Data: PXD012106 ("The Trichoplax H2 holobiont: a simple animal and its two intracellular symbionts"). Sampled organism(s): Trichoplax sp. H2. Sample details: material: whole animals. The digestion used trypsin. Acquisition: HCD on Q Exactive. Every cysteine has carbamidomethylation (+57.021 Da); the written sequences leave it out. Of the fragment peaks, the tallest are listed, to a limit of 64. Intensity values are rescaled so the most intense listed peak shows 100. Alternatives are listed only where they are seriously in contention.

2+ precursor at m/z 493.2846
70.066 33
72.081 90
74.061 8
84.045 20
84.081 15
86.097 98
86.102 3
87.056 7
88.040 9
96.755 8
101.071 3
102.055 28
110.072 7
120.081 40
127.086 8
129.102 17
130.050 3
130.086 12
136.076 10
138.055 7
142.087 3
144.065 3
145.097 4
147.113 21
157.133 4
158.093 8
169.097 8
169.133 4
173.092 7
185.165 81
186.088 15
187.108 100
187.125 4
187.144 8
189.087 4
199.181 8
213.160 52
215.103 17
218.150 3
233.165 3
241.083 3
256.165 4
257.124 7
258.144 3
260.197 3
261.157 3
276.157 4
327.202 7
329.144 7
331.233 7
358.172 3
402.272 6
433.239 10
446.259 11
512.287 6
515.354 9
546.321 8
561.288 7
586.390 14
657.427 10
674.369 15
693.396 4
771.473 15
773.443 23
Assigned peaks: y1 +K = 147.113; y2 +L = 260.197; y3 +A = 331.233; y4 +A = 402.272; y5 +I = 515.354; y6 +A = 586.390; y7 +A = 657.427; y8 +N = 771.473; b2 +DV = 215.103; b3 +N = 329.144; y1-H2O = 129.102; y1-NH3 = 130.086; a1 = 88.040; a2 = 187.108; int NA-CO = 158.093; int NA = 186.088; int AAI = 256.165; int NAA = 257.124; int AAIA = 327.202; imm V = 72.081; imm K-NH3 = 84.081; imm L/I = 86.097; imm N = 87.056
Possible identities: {"DVNAAIAALK": "90%"}
Mods: none
Elemental formula: C43H76N12O14
Monoisotopic mass: 984.5604 Da
Matched intensity: 52%
Cleavages seen: 8 of 9
Residues whose order the peaks leave open: D1-V2
Likely interfering peptide: VLVLDGIEK/2 at m/z 493.30, with b2 = 213.160; y2 = 276.157; y4 = 446.259; y5 = 561.288; y6 = 674.369; y7 = 773.443